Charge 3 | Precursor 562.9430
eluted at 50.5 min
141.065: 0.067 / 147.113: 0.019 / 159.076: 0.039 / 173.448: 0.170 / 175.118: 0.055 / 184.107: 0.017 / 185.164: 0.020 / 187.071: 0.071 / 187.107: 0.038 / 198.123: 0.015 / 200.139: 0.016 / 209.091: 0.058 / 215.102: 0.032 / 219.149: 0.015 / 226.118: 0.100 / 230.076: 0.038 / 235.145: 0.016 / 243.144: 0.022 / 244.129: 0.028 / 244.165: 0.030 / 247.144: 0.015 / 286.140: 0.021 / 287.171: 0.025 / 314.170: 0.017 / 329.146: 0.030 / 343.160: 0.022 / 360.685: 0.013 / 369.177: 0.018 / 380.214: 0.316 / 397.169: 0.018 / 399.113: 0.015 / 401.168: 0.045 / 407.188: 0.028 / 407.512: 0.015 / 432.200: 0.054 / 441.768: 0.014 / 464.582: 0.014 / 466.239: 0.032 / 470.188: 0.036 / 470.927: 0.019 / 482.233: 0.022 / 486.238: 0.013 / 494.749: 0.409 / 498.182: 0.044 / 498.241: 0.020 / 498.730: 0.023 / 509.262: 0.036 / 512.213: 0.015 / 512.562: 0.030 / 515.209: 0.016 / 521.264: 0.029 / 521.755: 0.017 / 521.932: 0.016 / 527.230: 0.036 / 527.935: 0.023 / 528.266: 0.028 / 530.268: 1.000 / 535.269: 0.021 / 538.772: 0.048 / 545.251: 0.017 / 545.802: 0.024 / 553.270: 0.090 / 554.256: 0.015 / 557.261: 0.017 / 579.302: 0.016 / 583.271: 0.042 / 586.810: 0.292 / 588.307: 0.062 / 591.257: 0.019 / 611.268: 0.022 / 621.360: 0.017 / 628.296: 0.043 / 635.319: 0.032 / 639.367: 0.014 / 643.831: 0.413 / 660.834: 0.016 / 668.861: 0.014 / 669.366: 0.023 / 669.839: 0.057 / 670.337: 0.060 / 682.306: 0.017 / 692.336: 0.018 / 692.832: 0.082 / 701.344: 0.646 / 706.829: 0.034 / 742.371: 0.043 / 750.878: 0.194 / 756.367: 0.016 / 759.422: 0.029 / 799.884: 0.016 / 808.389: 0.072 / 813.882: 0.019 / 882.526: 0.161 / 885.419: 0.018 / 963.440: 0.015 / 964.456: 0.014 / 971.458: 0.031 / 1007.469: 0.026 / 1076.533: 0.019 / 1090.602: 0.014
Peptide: ADVDNLAGGDGSGRVQR
Probability: 99%
Elemental formula: C66H111N25O27 | Theoretical neutral mass: 1685.8081 Da | Error: -0.6 ppm | Bond coverage: 11 of 16 | Precursor neutral mass: 1685.807 Da
Assigned peaks: [(159.08, "a2"), (175.12, "y1"), (187.07, "b2"), (187.11, "int. DV-CO"), (215.10, "int. DV"), (230.08, "int. DN"), (286.14, "b3"), (329.15, "int. VDN"), (343.16, "int. DNL"), (380.21, "y7++"), (401.17, "b4"), (466.24, "y9++"), (486.24, "y10-NH3++"), (494.75, "y10++"), (498.18, "b5-NH3"), (515.21, "b5"), (521.26, "y11-H2O++"), (521.76, "y11-NH3++"), (530.27, "y11++"), (586.81, "y12++"), (611.27, "b6-NH3"), (628.30, "b6"), (635.32, "y13-NH3++"), (643.83, "y13++"), (682.31, "b7-NH3"), (692.34, "y14-H2O++"), (692.83, "b15++"), (701.34, "y14++"), (742.37, "y15-NH3++"), (750.88, "y15++"), (759.42, "y7"), (799.88, "y16-NH3++"), (808.39, "y16++"), (971.46, "y10-NH3")]

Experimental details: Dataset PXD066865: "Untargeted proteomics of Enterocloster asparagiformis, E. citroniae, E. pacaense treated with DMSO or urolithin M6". Recorded for this sample: material: cell lysate; treatment: vehicle (DMSO); time: 4 h. enzyme=trypsin. MS used: Orbitrap Fusion.